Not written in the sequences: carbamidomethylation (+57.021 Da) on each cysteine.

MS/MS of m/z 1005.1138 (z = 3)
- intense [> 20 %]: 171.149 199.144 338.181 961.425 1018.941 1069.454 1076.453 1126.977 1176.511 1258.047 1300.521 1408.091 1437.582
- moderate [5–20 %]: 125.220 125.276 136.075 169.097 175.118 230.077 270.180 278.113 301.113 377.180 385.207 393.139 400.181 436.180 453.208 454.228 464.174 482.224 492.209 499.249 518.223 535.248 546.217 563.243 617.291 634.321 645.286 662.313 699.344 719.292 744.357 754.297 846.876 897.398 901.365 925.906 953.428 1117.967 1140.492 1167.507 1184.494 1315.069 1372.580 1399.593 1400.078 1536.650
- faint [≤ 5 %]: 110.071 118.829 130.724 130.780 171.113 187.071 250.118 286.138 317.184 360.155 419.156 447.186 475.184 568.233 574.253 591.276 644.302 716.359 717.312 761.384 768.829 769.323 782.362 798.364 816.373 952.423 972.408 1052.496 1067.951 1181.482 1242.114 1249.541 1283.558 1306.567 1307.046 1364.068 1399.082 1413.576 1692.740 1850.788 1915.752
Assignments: 175.118 [y_1] | 338.181 [y_2] | 453.208 [y_3] | 568.233 [y_4] | 754.297 [y_6] | 901.365 [y_7] | 972.408 [y_8] | 1069.454 [y_9] | 1140.492 [y_10] | 1300.521 [y_11] | 1437.582 [y_12] | 719.292 [y_12 2+] | 1536.650 [y_13] | 768.829 [y_13 2+] | 1692.740 [y_15] | 846.876 [y_15 2+] | 897.398 [y_16 2+] | 925.906 [y_17 2+] | 961.425 [y_18 2+] | 1018.941 [y_19 2+] | 1076.453 [y_20 2+] | 1126.977 [y_21 2+] | 1176.511 [y_22 2+] | 1258.047 [y_23 2+] | 1315.069 [y_24 2+] | 1372.580 [y_25 2+] | 1408.091 [y_26 2+] | 199.144 [b_2] | 270.180 [b_3] | 385.207 [b_4] | 499.249 [b_5] | 662.313 [b_6] | 761.384 [b_7] | 436.180 [y_3-NH3] | 952.423 [y_18-H2O 2+] | 1117.967 [y_21-H2O 2+] | 1167.507 [y_22-H2O 2+] | 1364.068 [y_25-NH3 2+] | 1399.082 [y_26-H2O 2+] | 1399.593 [y_26-NH3 2+] | 482.224 [b_5-NH3] | 644.302 [b_6-H2O] | 645.286 [b_6-NH3] | 744.357 [b_7-NH3] | 171.149 [a_2] | 634.321 [a_6] | 169.097 [int. AP] | 171.113 [int. VA] | 187.071 [int. AD] | 230.077 [int. DN] | 250.118 [int. NY-CO] | 278.113 [int. NY] | 286.138 [int. VAD] | 301.113 [int. ADN] | 377.180 [int. NYV] | 393.139 [int. DNY] | 400.181 [int. VADN] | 464.174 [int. ADNY] | 492.209 [int. DNYV] | 110.071 [imm. H] | 136.075 [imm. Y] | 769.323 [y_13 2+ iso1]
Candidate sequences: {"VVADNYVTDDAGTGVVHCAPAFGEDDYR": "very strong, 99%"}
PTMs: only the fixed ones; Monoisotopic mass: 3012.3196 Da; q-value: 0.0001

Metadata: The sample analysed here came from Marchantia polymorpha. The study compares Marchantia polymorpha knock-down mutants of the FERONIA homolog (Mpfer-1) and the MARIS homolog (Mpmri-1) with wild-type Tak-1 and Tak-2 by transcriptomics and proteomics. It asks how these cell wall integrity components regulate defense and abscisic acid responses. Conditions of this sample: run type: fraction series; material: thallus with rhizoids; pooled conditions: Tak-1, Tak-2, Mpfer-1, Mpmri-1; extract: strong cation exchange fractionation; fraction: SCX fraction 6. Digestion protease: trypsin. The mass spectrometer used was Q Exactive Plus, with HCD as the fragmentation method.